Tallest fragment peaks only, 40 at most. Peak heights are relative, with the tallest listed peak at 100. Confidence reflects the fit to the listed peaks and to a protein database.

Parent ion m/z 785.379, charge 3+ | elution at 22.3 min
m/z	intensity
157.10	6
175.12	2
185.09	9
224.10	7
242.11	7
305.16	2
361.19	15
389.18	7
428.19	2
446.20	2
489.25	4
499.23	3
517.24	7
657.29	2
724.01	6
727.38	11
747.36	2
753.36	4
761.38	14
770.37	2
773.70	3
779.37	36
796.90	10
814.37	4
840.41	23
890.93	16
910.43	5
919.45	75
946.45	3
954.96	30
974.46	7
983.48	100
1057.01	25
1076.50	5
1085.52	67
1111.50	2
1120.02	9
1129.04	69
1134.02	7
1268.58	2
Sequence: PSGFGAGTSAPRPQSNDSHQLSR (firm, 99%)
Chemical formula: C97H152N34O35 | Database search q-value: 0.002 | Measured neutral mass: 2353.115 Da | Residues the ladder does not order: P11-D17, S18-S22
Labelled peaks:
157.10	6	a_2+
175.12	2	y_1+
185.09	9	b_2+
224.10	7	b_3-H2O+
242.11	7	b_3+
305.16	2	unassigned
361.19	15	a_4+
389.18	7	b_4+
428.19	2	b_5-H2O+
446.20	2	b_5+
489.25	4	a_6+
499.23	3	b_6-H2O+
517.24	7	b_6+
657.29	2	b_8-H2O+
724.01	6	unassigned
727.38	11	y_6+
747.36	2	unassigned
753.36	4	unassigned
761.38	14	y_13++
770.37	2	unassigned
773.70	3	unassigned
779.37	36	prec-H2O+++
796.90	10	y_14++
814.37	4	b_17++
840.41	23	y_15++
890.93	16	y_16++
910.43	5	y_17-H2O++
919.45	75	y_17++
946.45	3	y_18-NH3++
954.96	30	y_18++
974.46	7	unassigned
983.48	100	y_19++
1057.01	25	y_20++
1076.50	5	unassigned
1085.52	67	y_21++
1111.50	2	unassigned
1120.02	9	y_22-H2O++
1129.04	69	y_22++
1134.02	7	unassigned
1268.58	2	unassigned

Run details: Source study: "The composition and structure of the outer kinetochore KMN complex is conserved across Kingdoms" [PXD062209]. The specimen is from Arabidopsis thaliana. Arabidopsis cell cultures expressing GSrhino-tagged baits; GSrhino affinity pull-down, on-bead tryptic digestion; LC-MS/MS on Q Exactive; NSAF-based filtering against a control AP-MS dataset. Sample details: material: cell suspension culture; extract: GSrhino affinity purification, on-bead digest. Protein digestion was performed with trypsin. The instrument used was Q Exactive.